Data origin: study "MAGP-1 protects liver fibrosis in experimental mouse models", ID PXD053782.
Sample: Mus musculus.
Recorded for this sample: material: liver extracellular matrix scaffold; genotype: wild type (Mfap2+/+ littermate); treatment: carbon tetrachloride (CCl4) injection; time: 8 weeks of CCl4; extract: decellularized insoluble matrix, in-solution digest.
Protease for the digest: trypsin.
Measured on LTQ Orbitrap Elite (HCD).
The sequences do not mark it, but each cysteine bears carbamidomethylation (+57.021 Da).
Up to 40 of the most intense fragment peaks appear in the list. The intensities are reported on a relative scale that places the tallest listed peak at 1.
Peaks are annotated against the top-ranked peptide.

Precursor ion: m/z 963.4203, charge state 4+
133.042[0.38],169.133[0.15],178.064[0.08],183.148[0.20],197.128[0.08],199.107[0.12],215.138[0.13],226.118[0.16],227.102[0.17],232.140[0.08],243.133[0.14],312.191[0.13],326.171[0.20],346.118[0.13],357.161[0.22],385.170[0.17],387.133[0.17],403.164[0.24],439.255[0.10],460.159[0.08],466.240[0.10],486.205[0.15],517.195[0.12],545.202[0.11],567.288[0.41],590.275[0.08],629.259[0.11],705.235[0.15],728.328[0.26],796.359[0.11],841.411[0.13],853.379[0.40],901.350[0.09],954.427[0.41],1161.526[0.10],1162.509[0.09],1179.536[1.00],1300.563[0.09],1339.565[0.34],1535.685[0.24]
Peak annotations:
m/z 133.042: imm C(cam)
m/z 169.133: int(PV-CO)
m/z 197.128: int(PV)
m/z 199.107: int(TP)
m/z 215.138: a2
m/z 226.118: int(PQ)
m/z 227.102: int(PE)
m/z 232.140: y2
m/z 243.133: b2
m/z 312.191: int(PIT)
m/z 326.171: int(PEV)
m/z 346.118: int(NCA)
m/z 357.161: int(CPV)
m/z 385.170: int(PTGE)
m/z 387.133: int(ECP)
m/z 403.164: b3
m/z 439.255: int(PEVL)
m/z 460.159: int(NCAN)
m/z 466.240: y4
m/z 545.202: int(PTGEC)
m/z 567.288: y5
m/z 590.275: y12 2+
m/z 629.259: b5
m/z 705.235: int(PTGECC)
m/z 728.328: b6
m/z 796.359: y8
m/z 841.411: b7
m/z 853.379: y9
m/z 954.427: y10
m/z 1161.526: y12-H2O
m/z 1162.509: y12-NH3
m/z 1179.536: y12
m/z 1300.563: b11
m/z 1339.565: y13
m/z 1535.685: y15
Proposed peptide: IECPEVLNCANPITPTGECCPVCPQTGGGDTSFGR
Estimated confidence: good, 90%
Molecular formula: C157H248N46O57S5
Explained intensity: 92%
Protein match: Collagen alpha-2(V) chain (Col5a2, Q3U962)
Location: 73-107
Protein's organism: Mus musculus
Measured neutral mass: 3849.652 Da